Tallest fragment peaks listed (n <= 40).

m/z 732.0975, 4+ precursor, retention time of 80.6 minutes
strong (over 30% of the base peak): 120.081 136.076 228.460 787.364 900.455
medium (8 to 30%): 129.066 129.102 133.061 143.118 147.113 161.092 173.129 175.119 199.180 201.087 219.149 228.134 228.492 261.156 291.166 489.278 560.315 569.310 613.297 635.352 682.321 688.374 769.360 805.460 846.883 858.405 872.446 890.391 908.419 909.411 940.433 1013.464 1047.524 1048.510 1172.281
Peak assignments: immonium F = 120.081; b(8) = 900.455; b(7) = 787.364; y(16)^2+ = 890.391; b(7)-H2O = 769.360; y(1)-H2O = 129.102; b(9) = 1047.524; internal-NL = 228.134; y(12)^2+ = 682.321; y(15)^2+ = 846.883; y(8) = 909.411; b(5) = 613.297; y(1) = 147.113; y(18)^2+ = 1013.464; y(3) = 291.166; internal-AE = 201.087
ID: RNLNDSSLFVSAEEFGHLLDENM[Oxidation]GSK
Confidence: fairly high, 90%
Chemical formula: C124H193N35O45S
Monoisotopic mass: 2924.3611 Da
Cleavages seen: 10 of 25
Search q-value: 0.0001
Organism: Homo sapiens
Measured neutral mass: 2924.361 Da
Stretches of unproven order: R1-D5, A12-E14, F15-L18, L19-M23, G24-S25

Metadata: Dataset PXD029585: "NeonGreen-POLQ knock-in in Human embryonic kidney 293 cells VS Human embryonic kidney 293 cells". Sample from Homo sapiens. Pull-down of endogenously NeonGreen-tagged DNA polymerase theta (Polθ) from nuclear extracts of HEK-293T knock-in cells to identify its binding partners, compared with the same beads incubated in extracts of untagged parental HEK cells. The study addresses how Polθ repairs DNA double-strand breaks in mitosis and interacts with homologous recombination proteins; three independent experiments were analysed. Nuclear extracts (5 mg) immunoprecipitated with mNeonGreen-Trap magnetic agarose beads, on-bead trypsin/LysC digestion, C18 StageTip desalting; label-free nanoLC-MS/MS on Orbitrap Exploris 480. The sample was digested using trypsin. Note that the data were acquired on Orbitrap Exploris 480 with HCD fragmentation.